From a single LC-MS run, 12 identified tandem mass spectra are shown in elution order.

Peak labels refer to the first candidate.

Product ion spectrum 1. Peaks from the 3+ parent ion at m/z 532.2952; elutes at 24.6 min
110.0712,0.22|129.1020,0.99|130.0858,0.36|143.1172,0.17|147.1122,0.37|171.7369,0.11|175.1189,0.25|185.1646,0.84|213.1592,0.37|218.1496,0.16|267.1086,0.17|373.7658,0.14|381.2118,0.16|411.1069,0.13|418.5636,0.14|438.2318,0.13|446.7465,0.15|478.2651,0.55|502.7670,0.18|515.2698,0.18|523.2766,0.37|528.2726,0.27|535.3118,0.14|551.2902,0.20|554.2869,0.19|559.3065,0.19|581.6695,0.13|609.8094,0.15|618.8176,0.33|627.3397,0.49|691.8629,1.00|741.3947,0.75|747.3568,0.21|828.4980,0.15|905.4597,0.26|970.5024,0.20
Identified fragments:
y_1 +K 147.1122
y_2 +A 218.1496
y_3 +Y 381.2118
y_4 +P 478.2651
y_10^2 627.3397
y_10^3 418.5636
y_11^2 +E 691.8629
y_12^2 +V 741.3947
b_2 +IV 213.1592
b_9^2 559.3065
y_1-H2O 129.1020
y_1-NH3 130.0858
y_8-H2O 970.5024
a_2 185.1646
int(EH) 267.1086
imm. H 110.0712
Top candidate: IVEHKREPQPYAK
Match confidence: very strong
Other possibilities: n/a

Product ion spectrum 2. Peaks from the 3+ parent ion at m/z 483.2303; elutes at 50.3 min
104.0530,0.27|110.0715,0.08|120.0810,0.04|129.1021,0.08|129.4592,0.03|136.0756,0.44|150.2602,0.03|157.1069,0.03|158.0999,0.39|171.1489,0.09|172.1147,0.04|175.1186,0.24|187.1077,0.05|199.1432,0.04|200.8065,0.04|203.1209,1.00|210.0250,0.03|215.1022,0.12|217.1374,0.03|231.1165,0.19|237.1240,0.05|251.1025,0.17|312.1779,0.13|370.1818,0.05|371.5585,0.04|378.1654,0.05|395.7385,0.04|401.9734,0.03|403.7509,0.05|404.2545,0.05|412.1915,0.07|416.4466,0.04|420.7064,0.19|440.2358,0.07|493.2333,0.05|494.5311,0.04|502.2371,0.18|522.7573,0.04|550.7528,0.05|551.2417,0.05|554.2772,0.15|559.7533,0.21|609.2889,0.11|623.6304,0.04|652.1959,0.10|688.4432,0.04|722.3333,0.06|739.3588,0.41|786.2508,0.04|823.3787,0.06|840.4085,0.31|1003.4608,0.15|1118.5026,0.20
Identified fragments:
y_1 +R 175.1186
y_2 +H 312.1779
y_3 +Q 440.2358
y_4 +N 554.2772
y_6 +GQ 739.3588
y_6^2 370.1818
y_7 +T 840.4085
y_7^2 420.7064
y_8 +Y 1003.4608
y_8^2 502.2371
y_9 +D 1118.5026
y_9^2 559.7533
y_10^2 +V 609.2889
b_2 +MV 231.1165
y_1-H2O 157.1069
y_6-NH3 722.3333
y_7-NH3 823.3787
y_7-NH3^2 412.1915
y_8-H2O^2 493.2333
y_9-H2O^2 550.7528
y_9-NH3^2 551.2417
a_2 203.1209
int(VV-CO) 171.1489
int(VD-CO) 187.1077
int(VV) 199.1432
int(VD) 215.1022
int(VDY) 378.1654
imm. M 104.0530
imm. H 110.0715
imm. Y 136.0756
Top candidate: MVVDYTGQNQHR
Match confidence: very strong
Other possibilities: n/a

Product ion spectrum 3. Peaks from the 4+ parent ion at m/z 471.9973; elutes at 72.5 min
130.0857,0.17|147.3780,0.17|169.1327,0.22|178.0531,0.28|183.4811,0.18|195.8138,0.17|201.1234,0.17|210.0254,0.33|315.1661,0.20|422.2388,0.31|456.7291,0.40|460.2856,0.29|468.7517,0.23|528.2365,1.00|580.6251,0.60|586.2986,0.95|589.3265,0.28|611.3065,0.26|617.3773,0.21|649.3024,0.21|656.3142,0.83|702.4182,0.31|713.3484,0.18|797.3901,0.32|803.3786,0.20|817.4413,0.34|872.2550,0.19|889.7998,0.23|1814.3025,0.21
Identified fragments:
y_4 460.2856
y_5 +E 589.3265
y_6 +I 702.4182
y_7 +D 817.4413
y_14^3 586.2986
b_11^2 713.3484
y_1-NH3 130.0857
y_3-NH3 315.1661
y_8-H2O^2 468.7517
int(PTRWD) 656.3142
int(PTRWDF) 803.3786
Top candidate: KPTRWDFHDIEKQGK
Match confidence: strong
Other possibilities: n/a

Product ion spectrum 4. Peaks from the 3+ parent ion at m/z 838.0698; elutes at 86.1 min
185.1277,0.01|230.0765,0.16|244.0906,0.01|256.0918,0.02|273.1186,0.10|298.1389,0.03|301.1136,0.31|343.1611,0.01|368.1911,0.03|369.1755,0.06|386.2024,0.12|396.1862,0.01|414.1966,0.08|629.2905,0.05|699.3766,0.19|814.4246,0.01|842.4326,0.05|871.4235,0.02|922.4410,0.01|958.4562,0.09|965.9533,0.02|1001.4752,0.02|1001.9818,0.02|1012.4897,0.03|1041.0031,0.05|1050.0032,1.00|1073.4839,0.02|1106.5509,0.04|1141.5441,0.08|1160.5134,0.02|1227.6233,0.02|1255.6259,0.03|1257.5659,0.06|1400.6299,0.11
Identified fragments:
y_7 699.3766
y_9 +GD 871.4235
y_10 +S 958.4562
y_11 +D 1073.4839
y_12 +S 1160.5134
y_13 +P 1257.5659
y_13^2 629.2905
y_18^2 922.4410
y_19^2 +S 965.9533
y_20^2 +A 1001.4752
y_21^2 +P 1050.0032
y_22^2 +I 1106.5509
b_3 +GGD 230.0765
b_4 +A 301.1136
b_5 +I 414.1966
b_13 1255.6259
y_21-H2O^2 1041.0031
b_5-H2O 396.1862
a_4 273.1186
a_5 386.2024
a_13 1227.6233
int(AI) 185.1277
int(GDA) 244.0906
int(PASS) 343.1611
y_20^2 13C 1001.9818
Top candidate: GGDAIPASSRETLPSDSGDGPARLEG
Match confidence: strong
Other possibilities: n/a
From protein: Uncharacterized protein (C3747_113g97, A0A2V2WEB9)

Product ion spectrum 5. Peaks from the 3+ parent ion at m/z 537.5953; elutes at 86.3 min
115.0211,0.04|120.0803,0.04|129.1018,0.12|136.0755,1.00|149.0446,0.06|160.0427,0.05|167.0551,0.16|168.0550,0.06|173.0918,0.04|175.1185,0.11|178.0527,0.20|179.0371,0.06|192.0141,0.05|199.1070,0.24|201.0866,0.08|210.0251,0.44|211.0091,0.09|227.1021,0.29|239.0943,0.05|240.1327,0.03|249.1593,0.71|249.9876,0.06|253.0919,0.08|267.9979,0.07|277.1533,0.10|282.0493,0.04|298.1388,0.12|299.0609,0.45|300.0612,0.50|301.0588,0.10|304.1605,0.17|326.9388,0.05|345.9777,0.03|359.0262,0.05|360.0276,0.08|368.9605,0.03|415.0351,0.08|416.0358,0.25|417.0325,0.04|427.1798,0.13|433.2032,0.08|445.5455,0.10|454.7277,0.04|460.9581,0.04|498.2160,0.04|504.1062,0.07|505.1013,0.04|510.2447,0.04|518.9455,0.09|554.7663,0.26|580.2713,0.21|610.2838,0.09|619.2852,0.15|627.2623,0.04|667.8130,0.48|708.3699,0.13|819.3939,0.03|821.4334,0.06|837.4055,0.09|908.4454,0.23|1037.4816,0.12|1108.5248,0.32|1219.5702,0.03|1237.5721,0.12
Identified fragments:
y_1 +R 175.1185
y_2 +E 304.1605
y_3 +E 433.2032
y_4 +F 580.2713
y_5 +K 708.3699
y_6 +E 837.4055
y_7 +A 908.4454
y_7^2 454.7277
y_8 +E 1037.4816
y_9 +A 1108.5248
y_9^2 554.7663
y_10 +E 1237.5721
y_10^2 619.2852
y_11^2 +P 667.8130
y_11^3 445.5455
b_2 +YL 277.1533
y_6-H2O 819.3939
y_8-H2O^2 510.2447
y_10-H2O^2 610.2838
a_2 249.1593
int(EA-CO) 173.0918
int(PE-CO) 199.1070
int(EA) 201.0866
int(PE) 227.1021
int(PEA) 298.1388
int(PEAE) 427.1798
int(PEAEA) 498.2160
int(PEAEAE) 627.2623
imm. F 120.0803
imm. Y 136.0755
Top candidate: YLPEAEAEKFEER
Match confidence: very strong
Other possibilities: n/a

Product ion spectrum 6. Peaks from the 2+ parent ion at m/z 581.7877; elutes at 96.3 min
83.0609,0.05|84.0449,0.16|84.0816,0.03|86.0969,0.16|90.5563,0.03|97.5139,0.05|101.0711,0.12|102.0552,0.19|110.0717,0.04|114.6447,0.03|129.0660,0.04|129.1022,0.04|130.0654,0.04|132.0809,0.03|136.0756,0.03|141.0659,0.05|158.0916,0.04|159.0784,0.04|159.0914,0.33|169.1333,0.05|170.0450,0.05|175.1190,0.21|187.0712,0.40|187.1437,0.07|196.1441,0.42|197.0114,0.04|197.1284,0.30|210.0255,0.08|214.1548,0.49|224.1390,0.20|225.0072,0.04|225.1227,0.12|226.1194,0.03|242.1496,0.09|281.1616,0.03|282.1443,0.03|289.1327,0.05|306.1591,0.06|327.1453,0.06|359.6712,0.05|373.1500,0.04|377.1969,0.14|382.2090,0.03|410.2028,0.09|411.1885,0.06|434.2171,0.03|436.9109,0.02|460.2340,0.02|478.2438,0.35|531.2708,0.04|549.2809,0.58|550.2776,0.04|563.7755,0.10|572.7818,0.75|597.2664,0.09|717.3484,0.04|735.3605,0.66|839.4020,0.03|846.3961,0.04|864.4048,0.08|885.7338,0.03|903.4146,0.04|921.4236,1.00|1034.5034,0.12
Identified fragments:
y_1 +R 175.1190
y_2 +M 306.1591
y_3 +A 377.1969
y_4 +T 478.2438
y_5 +A 549.2809
y_6 +W 735.3605
y_7 +E 864.4048
y_8 +G 921.4236
y_9 +L 1034.5034
b_2 +QL 242.1496
y_1-NH3 158.0916
y_2-NH3 289.1327
y_4-H2O 460.2340
y_5-H2O 531.2708
y_6-H2O 717.3484
y_6-NH3^2 359.6712
y_7-H2O 846.3961
y_8-H2O 903.4146
b_2-H2O 224.1390
b_2-NH3 225.1227
b_3-H2O 281.1616
b_3-NH3 282.1443
b_4-H2O 410.2028
b_4-NH3 411.1885
b_5-NH3 597.2664
b_8-H2O 839.4020
a_1 101.0711
a_2 214.1548
precursor-H2O^2 572.7818
int(GE) 187.0712
int(GEW) 373.1500
imm. E-H2O 84.0449
imm. L/I 86.0969
imm. E 102.0552
imm. W 159.0914
Top candidate: QLGEWATAMR
Match confidence: very strong
Other possibilities: n/a

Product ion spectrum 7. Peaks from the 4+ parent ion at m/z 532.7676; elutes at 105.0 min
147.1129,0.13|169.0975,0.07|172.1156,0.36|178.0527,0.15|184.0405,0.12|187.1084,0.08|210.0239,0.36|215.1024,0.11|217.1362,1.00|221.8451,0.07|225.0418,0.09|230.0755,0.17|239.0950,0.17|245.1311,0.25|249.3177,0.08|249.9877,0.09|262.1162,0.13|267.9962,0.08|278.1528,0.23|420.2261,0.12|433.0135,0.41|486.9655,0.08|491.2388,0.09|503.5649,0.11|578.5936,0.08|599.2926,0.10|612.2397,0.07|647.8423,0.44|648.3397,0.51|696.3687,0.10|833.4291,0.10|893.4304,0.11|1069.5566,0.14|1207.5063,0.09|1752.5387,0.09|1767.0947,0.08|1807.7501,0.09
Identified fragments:
y_1 +K 147.1129
y_2 +M 278.1528
y_4 +AA 420.2261
y_6 +YI 696.3687
y_7 +H 833.4291
y_9 +HV 1069.5566
y_11^2 +PQ 647.8423
b_2 +MI 245.1311
a_2 217.1362
y_11^2 13C 648.3397
Top candidate: MIVDNFNPQHVHYIAAMK
Match confidence: strong
Other possibilities: n/a

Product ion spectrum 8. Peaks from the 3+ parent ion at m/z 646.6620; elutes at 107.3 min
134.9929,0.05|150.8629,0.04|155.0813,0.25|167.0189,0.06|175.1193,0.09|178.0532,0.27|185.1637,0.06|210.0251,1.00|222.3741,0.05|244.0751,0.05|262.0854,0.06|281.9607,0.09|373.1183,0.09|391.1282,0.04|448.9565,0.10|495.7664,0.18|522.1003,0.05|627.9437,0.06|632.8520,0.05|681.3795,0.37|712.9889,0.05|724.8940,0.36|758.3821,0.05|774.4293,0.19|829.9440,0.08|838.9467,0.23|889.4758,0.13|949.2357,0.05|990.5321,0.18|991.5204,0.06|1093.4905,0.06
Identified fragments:
y_1 +R 175.1193
y_11^2 632.8520
y_12^2 +P 681.3795
y_13^2 +S 724.8940
y_14^2 +V 774.4293
y_15^2 +E 838.9467
y_16^2 +T 889.4758
b_2 +C(cam)T 262.0854
b_3 +E 391.1282
y_15-H2O^2 829.9440
b_2-H2O 244.0751
b_3-H2O 373.1183
Top candidate: C(cam)TEVSPSLTAVTVFRDR
Match confidence: strong
Other possibilities: n/a

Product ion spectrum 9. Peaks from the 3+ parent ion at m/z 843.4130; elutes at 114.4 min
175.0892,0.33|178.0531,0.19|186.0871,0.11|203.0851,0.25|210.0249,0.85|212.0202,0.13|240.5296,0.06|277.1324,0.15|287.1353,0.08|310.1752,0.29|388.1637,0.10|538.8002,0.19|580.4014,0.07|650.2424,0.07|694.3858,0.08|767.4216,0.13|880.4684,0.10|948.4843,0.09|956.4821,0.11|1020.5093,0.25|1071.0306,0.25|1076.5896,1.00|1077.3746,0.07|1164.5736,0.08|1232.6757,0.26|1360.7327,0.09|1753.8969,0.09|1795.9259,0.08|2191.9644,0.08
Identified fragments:
y_2 +YK 310.1752
y_5 +RID 694.3858
y_6 +W 880.4684
y_8 +PV 1076.5896
y_8^2 538.8002
y_10 +GV 1232.6757
y_11 +Q 1360.7327
y_14 +ETY 1753.8969
y_16^2 +SA 956.4821
y_18^2 +GA 1020.5093
y_19^2 +T 1071.0306
b_2 +MA 203.0851
b_4 +GQ 388.1637
a_2 175.0892
int(GQ) 186.0871
int(GQT) 287.1353
int(PVWRID) 767.4216
Top candidate: MAGQTGASAETYQGVPVWRIDYK
Match confidence: very strong
Other possibilities: n/a

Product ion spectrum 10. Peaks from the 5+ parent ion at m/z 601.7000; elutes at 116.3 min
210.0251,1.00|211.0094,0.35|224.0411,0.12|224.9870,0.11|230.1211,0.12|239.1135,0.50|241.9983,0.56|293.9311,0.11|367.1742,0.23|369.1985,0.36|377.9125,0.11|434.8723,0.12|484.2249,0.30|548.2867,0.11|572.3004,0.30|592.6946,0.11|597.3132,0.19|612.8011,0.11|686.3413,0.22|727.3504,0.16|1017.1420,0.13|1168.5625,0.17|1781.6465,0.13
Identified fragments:
y_3 +GHR 369.1985
y_4 +D 484.2249
y_5 +I 597.3132
y_9^2 548.2867
y_10^2 +E 612.8011
y_11^2 +F 686.3413
b_2 +TH 239.1135
b_3 +Q 367.1742
b_10^2 572.3004
b_18^3 727.3504
Top candidate: THQPTRPLPDFEDVFERNVEIDGHR
Match confidence: strong
Other possibilities: n/a

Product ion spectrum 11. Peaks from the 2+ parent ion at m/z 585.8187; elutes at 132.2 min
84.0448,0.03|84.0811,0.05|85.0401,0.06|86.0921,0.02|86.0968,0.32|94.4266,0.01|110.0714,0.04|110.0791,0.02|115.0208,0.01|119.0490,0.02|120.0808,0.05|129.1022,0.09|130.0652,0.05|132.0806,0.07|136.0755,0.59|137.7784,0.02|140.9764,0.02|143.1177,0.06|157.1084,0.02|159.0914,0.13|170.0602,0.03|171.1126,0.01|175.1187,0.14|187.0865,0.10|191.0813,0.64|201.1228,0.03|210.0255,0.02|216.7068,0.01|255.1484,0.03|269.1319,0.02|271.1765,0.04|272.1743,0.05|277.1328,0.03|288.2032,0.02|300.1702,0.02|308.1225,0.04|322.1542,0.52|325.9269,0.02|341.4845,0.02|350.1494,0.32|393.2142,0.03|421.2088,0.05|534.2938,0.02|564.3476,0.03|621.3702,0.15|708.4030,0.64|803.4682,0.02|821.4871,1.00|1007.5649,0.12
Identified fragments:
y_1 +R 175.1187
y_2 +L 288.2032
y_4 +YI 564.3476
y_5 +G 621.3702
y_6 +S 708.4030
y_7 +L 821.4871
y_8 +W 1007.5649
b_2 +YW 350.1494
y_1-H2O 157.1084
y_2-NH3 271.1765
y_7-H2O 803.4682
a_2 322.1542
int(LS) 201.1228
int(WL-CO) 272.1743
int(WL) 300.1702
int(SGY) 308.1225
int(LSGY) 421.2088
imm. L/I 86.0968
imm. Y 136.0755
imm. W 159.0914
Top candidate: YWLSGYILR
Match confidence: very strong
Other possibilities: n/a

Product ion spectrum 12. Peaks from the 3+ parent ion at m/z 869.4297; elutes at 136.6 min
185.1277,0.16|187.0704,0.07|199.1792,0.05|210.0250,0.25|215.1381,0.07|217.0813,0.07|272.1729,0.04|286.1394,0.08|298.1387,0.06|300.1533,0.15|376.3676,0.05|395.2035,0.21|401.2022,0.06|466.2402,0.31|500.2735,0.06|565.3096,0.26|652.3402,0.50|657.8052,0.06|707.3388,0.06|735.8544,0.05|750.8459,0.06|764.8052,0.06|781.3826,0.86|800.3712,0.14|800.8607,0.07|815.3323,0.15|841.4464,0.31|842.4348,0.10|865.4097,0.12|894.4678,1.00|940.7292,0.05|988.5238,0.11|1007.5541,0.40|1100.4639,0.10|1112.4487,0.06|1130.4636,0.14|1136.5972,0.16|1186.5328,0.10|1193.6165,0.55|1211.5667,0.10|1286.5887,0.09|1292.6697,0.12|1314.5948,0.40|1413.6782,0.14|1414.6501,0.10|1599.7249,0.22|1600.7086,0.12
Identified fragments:
y_3 +GYR 395.2035
y_4 +A 466.2402
y_5 +V 565.3096
y_6 +S 652.3402
y_7 +E 781.3826
y_8 +L 894.4678
y_9 +I 1007.5541
y_10 +E 1136.5972
y_11 +G 1193.6165
y_12 +V 1292.6697
y_22^2 1211.5667
b_2 +AI 185.1277
b_3 +D 300.1533
b_4 +T 401.2022
b_5 +V 500.2735
b_11 1186.5328
b_12 +Q 1314.5948
b_12^2 657.8052
b_13 +V 1413.6782
b_13^2 707.3388
b_14^2 +G 735.8544
b_15 +E 1599.7249
b_15^2 800.3712
int(GE) 187.0704
int(DT) 217.0813
int(VGE) 286.1394
Top candidate: AIDTVGFHTDEQVGEILESVAGYR
Match confidence: very strong
Other possibilities: n/a

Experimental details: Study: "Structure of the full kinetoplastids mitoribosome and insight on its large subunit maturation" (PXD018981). The study's record names Leishmania tarentolae and Trypanosoma cruzi cruzi. The proteins had been digested by trypsin. Instrument: Q Exactive.